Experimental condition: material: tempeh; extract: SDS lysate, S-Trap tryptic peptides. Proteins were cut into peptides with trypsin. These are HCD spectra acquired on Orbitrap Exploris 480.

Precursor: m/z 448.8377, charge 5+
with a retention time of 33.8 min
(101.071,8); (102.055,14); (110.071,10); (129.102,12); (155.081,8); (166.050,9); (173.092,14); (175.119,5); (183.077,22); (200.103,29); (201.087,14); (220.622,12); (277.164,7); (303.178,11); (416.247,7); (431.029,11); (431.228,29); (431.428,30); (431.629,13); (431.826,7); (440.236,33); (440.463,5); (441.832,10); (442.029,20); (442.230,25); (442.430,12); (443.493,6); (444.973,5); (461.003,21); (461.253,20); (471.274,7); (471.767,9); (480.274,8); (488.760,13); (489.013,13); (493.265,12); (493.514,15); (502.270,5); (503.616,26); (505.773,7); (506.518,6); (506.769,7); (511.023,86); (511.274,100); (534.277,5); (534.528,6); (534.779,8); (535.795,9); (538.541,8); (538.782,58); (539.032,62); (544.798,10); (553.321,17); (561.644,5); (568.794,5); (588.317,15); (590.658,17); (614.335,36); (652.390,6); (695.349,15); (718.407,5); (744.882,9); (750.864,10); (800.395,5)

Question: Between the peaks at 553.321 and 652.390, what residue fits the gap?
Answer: The distance between the peaks is 99.069, which fits the residue mass of valine (V), 99.068.

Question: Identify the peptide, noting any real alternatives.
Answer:
- AQAEASKRPPGHGATEVLHQR [99%]

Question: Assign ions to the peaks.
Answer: 101.07: imm Q; 102.06: imm E; 110.07: imm H; 175.12: y1; 183.08: b2-NH3; 200.10: b2; 220.62: y3++; 277.16: y4++; 303.18: y2; 440.24: y3; 461.25: b9-H2O++; 505.77: y9++; 538.78: b11-NH3++; 553.32: y4; 561.64: y15+++; 590.66: y16+++; 614.34: y17+++; 652.39: y5

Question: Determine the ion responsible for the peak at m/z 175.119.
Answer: m/z 175.119 is labelled y1, which refers to the last residue (R), charge 1+.

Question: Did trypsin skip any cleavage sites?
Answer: Missed cleavage count: 1; located after K7.

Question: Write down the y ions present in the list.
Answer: y1, y2, y3, y4, y5, y9, y15, y16 and y17.